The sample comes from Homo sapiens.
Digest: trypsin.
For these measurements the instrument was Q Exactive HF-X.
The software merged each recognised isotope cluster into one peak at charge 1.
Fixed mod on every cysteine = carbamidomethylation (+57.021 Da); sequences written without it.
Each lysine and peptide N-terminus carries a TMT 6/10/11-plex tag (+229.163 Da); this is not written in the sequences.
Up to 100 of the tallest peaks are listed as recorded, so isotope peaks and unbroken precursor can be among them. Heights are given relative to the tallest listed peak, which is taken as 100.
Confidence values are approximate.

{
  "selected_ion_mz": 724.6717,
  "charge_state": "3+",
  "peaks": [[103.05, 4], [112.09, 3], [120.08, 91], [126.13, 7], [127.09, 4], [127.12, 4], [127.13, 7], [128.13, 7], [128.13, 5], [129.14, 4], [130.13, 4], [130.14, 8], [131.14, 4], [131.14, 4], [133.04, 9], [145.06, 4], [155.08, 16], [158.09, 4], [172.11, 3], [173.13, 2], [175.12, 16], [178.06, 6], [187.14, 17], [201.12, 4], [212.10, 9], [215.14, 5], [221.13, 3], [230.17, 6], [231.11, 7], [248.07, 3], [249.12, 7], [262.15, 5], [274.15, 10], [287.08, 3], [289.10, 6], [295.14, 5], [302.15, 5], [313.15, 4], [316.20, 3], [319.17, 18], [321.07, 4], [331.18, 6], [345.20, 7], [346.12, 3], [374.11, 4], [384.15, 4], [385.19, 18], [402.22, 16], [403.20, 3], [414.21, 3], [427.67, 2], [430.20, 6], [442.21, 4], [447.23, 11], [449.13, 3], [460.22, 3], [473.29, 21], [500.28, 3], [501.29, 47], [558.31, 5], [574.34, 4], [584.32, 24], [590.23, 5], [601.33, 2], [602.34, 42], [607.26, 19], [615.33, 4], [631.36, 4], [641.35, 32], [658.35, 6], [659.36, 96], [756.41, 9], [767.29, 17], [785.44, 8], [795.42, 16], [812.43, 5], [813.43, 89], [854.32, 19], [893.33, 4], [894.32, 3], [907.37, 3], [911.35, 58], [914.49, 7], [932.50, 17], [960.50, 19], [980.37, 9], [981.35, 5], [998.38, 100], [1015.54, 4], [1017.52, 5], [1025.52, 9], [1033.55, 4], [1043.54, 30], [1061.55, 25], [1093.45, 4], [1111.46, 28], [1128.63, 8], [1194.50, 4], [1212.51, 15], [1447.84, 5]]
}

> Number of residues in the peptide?
19 residues in total.

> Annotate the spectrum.
y(9) (998.38), b(5) (659.36), imm. F (120.08), b(7) (813.43), y(8) (911.35), b(3) (501.29), b(4) (602.34), b(5)-H2O (641.35), b(9)-H2O (1043.54), y(10) (1111.46), b(9) (1061.55), b(4)-H2O (584.32), a(3) (473.29), y(7) (854.32), y(5) (607.26), b(8) (960.50), y(3) (319.17), a(8) (932.50), int. TL-CO (187.14), y(6) (767.29), int. GP (155.08), y(1) (175.12), b(7)-H2O (795.42), b(2) (402.22), y(11) (1212.51), y(4) (447.23), b(6) (756.41), imm. C(cam) (133.04), int. GPG (212.10), y(9)-H2O (980.37), a(7) (785.44), reporter (130.14), int. FT (249.12), reporter (127.13), b(1) (345.20), reporter (126.13), int. FT-H2O (231.11), reporter (128.13), whole tag (230.17), int. CQ (289.10), y(4)-NH3 (430.20), reporter (128.13), y(3)-NH3 (302.15), y(2) (262.15), y(5)-NH3 (590.23), int. TL (215.14), y(9)-NH3 (981.35), reporter (131.14), a(4) (574.34), reporter (130.13), y(10)-H2O (1093.45), reporter (129.14), y(11)-H2O (1194.50), reporter (131.14), int. TGPG (313.15), y(1)-NH3 (158.09), y(6)^2 (384.15), int. GP-CO (127.09), a(5) (631.36), int. SG (145.06), reporter (127.12), int. VT (201.12), int. CC (321.07), a(9) (1033.55), y(8)-H2O (893.33), int. CQG (346.12), y(8)-NH3 (894.32), int. FT-CO (221.13), int. PGFT (403.20), int. CCQ (449.13), imm. R-NH3 (112.09), int. SC (248.07), int. VT-CO (173.13), y(7)^2 (427.67)

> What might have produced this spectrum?
* DGVTGPGFTLSGSCCQGSR, probability 99%

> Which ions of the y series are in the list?
y1, y2, y3, y4, y5, y6, y7, y8, y9, y10 and y11.

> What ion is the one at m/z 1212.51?
It is y(11) at m/z 1212.51: the last 11 residues (TLSGSCCQGSR), charge 1+.

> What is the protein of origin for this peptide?
Ly6/PLAUR domain-containing protein 3 (LYPD3, O95274), residues 202 to 220.

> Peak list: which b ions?
b1, b2, b3, b4, b5, b6, b7, b8 and b9.